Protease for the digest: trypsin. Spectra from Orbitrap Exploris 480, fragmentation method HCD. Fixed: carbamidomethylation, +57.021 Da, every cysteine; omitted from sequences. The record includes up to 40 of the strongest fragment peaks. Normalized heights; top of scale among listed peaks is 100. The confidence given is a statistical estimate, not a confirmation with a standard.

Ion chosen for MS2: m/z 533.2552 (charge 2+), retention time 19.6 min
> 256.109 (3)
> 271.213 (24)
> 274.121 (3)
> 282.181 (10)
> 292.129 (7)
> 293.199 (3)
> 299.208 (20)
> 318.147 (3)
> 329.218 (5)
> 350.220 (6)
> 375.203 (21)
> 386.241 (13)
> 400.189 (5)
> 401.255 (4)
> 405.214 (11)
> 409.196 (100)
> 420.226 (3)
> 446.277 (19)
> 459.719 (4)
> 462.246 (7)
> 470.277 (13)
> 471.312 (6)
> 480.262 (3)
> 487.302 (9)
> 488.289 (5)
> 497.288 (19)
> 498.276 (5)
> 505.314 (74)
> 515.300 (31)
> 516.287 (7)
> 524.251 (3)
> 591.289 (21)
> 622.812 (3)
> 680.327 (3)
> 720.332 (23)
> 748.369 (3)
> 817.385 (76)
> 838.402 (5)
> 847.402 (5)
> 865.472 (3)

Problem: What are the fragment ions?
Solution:
m/z 462.246: y3
m/z 591.289: y4
m/z 720.332: y5
m/z 817.385: y6
m/z 409.196: y6^2+
m/z 459.719: y7^2+
m/z 400.189: y6-H2O^2+
m/z 524.251: precursor-H2O^2+

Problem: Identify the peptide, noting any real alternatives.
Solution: FTPEETWR (0.99)

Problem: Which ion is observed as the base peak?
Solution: Peak m/z 409.196 -> y6^2+: the last 6 residues (PEETWR), charge 2+.